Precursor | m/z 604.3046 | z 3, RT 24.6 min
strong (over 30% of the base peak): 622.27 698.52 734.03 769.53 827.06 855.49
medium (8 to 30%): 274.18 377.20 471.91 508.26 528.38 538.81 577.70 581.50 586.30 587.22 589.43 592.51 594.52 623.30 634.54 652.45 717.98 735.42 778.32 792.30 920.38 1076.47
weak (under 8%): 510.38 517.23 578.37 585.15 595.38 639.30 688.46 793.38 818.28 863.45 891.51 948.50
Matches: unknown

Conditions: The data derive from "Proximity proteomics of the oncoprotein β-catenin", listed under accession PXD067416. The biological source of the sample is Homo sapiens. The sample: strain: HEK293T; material: cells, streptavidin pull-down of biotinylated proteins; treatment: biotin; dose: 50 µM biotin; time: 18 h biotin labelling; medium: DMEM with 10% fetal bovine serum. Digestion protease: trypsin. Instrument: LTQ Orbitrap Velos, CID. MS2 resolution: low (0.5 m/z tolerance).